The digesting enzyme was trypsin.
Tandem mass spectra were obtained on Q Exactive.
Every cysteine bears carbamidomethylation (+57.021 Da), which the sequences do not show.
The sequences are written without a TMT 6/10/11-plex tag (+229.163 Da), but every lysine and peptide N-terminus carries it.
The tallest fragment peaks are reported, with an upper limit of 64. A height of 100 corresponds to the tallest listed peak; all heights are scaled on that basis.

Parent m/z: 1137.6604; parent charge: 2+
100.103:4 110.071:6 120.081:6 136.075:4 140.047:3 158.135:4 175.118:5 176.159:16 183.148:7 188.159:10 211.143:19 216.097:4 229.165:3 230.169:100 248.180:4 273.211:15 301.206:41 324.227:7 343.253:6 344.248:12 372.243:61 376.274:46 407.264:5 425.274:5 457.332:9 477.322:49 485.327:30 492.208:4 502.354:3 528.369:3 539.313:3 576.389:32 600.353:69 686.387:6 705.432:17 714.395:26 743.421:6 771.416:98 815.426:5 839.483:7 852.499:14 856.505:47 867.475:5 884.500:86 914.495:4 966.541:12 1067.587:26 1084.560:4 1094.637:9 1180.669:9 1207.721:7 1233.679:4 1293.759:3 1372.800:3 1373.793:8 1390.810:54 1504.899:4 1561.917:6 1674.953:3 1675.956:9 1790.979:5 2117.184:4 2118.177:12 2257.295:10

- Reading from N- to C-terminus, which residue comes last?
  K = lysine.

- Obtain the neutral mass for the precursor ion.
  The m/z less the proton mass (1.00728), all multiplied by 2, is 2273.306 Da.

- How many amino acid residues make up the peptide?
  Number of residues: 17.

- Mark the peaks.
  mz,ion
376.274,y1
477.322,y2
576.389,y3
705.432,y4
852.499,y5
966.541,y6
1067.587,y7
1180.669,y8
1293.759,y9
1390.810,y10
1674.953,y13
301.206,b1
372.243,b2
485.327,b3
600.353,b4
714.395,b5
771.416,b6
884.500,b7
1094.637,b9
1207.721,b10
1372.800,y10-H2O
1373.793,y10-NH3
867.475,b7-NH3
273.211,a1
344.248,a2
457.332,a3
743.421,a6
856.505,a7
183.148,int. IP-CO
211.143,int. IP
216.097,int. TN
324.227,int. IPL
425.274,int. PLIT
492.208,int. TNFE
539.313,int. PLITN
686.387,int. PLITNF
120.081,Imm-F
230.169,tag ion

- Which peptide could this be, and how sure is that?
  AAIDNGIPLITNFEVTK, 99%

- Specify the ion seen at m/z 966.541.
  m/z: 966.541 | Ion: y6 | Description: the last 6 residues (NFEVTK), charge 1+

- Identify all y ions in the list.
  y1, y2, y3, y4, y5, y6, y7, y8, y9, y10 and y13.